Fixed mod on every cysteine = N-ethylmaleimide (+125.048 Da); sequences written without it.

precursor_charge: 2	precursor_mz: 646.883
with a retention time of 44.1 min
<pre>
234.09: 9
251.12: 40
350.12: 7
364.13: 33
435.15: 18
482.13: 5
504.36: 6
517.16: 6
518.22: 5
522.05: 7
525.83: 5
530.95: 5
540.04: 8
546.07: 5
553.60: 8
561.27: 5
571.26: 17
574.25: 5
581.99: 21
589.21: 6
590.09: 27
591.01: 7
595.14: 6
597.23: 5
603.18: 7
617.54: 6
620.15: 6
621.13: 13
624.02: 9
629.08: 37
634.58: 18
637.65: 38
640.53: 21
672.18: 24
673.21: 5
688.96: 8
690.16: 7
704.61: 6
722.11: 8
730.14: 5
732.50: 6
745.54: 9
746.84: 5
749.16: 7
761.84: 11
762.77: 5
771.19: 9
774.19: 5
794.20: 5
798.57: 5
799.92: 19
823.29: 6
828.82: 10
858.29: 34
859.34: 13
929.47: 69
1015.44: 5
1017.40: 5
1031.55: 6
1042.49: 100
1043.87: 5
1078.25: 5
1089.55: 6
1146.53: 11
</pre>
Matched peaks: 251.12 (b2), 364.13 (b3), 435.15 (b4), 504.36 (b5-H2O), 571.26 (y5), 590.09 (y11++), 603.18 (b6-H2O), 621.13 (b6), 637.65 (precursor-H2O++), 672.18 (y6), 673.21 (y6 iso1), 771.19 (y7), 858.29 (y8), 859.34 (y8 iso1), 929.47 (y9), 1031.55 (b10), 1042.49 (y10), 1146.53 (b11)
Peptide candidates:
1) IHLASVTPIVDK	0.99
Formula: C59H101N15O17 | Theoretical neutral mass: 1291.7500 Da | Matched intensity: 56% | Backbone bonds with an ion: 9 of 11 | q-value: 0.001 | Neutral mass: 1291.751 Da

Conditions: Digestion protease: trypsin. Mass spectrometer: Orbitrap Fusion Lumos. Fragmentation method: CID. Fragment masses are of low resolution, good to about 0.5 m/z.